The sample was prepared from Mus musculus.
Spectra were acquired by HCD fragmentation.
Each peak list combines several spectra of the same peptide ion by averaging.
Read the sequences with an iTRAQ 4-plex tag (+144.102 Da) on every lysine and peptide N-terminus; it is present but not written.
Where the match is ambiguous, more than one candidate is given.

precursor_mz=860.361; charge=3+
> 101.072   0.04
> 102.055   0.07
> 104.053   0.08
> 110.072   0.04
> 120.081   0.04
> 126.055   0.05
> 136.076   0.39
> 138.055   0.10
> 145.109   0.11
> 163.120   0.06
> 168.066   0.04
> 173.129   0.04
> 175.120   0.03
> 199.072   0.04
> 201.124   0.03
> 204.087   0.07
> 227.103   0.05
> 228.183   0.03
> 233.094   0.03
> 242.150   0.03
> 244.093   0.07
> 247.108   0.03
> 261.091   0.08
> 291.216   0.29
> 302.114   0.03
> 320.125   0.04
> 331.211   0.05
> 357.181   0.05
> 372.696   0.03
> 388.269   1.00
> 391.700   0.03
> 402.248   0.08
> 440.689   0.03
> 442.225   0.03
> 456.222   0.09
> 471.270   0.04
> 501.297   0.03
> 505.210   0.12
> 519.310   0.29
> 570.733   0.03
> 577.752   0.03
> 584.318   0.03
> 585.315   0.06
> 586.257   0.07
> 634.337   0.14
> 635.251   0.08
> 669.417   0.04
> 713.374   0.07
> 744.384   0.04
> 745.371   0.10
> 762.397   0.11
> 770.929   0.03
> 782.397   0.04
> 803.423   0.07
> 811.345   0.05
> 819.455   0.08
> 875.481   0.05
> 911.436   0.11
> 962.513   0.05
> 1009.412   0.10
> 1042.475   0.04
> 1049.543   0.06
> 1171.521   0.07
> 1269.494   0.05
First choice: SVAS[+79.9663]NQS[+79.9663]EMEYSSLQDMPK
Estimated probability: 0.99
Other candidates: n/a
Organism: Mus musculus
Peaks accounted for:
ion	m/z
y1	291.216
y2	388.269
y3	519.310
y4	634.337
y5	762.397
y6	875.481
y7	962.513
y8	1049.543
b2	331.211
b3	402.248
b6	811.345
y3-H2O	501.297
y5-H2O	744.384
y5-NH3	745.371
y5-H2O^2+	372.696
b4-H3PO4	471.270
b5-H3PO4	585.315
b6-H3PO4	713.374
b8-H3PO4	1009.412
b10-H3PO4	1269.494
internal-SL-CO	173.129
internal-SL	201.124
internal-EM-CO	233.094
internal-LQ	242.150
internal-QD	244.093
internal-EM	261.091
internal-LQD	357.181
imm(Q)	101.072
imm(E)	102.055
imm(M)	104.053
imm(Y)	136.076
whole tag	145.109